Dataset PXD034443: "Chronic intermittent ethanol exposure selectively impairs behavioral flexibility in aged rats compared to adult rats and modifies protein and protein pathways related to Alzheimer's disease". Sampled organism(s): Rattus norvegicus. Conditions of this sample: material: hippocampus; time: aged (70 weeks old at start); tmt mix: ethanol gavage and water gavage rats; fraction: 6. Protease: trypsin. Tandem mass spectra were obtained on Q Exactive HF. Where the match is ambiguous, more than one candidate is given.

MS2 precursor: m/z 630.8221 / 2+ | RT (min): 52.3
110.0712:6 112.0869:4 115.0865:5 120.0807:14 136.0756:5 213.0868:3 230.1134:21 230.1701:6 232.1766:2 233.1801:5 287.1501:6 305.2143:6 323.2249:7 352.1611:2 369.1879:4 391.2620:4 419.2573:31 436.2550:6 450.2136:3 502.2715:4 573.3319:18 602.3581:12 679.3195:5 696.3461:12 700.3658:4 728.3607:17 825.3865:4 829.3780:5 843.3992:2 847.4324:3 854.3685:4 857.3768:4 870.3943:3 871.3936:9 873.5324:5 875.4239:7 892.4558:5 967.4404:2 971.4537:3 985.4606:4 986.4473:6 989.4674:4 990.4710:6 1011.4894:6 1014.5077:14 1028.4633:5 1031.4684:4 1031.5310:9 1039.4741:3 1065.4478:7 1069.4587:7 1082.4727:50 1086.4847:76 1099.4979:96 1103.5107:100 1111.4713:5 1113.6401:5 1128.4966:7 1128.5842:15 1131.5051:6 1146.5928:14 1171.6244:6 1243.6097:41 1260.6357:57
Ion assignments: 230.1134 -> y2, 696.3461 -> y5, 825.3865 -> y6, 436.2550 -> b1, 728.3607 -> b3, 875.4239 -> b4, 1031.5310 -> b5, 1128.5842 -> b6, 213.0868 -> y2-NH3, 369.1879 -> y3-NH3, 679.3195 -> y5-NH3, 1014.5077 -> b5-NH3, 700.3658 -> a3, 847.4324 -> a4, 1260.6357 -> p, 112.0869 -> immonium R-NH3, 120.0807 -> immonium F, 136.0756 -> immonium Y, 305.2143 -> tag ion
Sequence: (+304.21)-MEYFRPN
How sure: 0.99
Modified residues: a TMTpro tag on the N-terminus; Chemical formula: C51[13C]7H86N12[15N]2O15S; Theoretical neutral mass: 1259.6293 Da; Precursor mass error: +0.2 ppm; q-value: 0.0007; Precursor neutral mass: 1259.630 Da; Specificity: one end was not made by the enzyme; Residues whose order the peaks leave open: none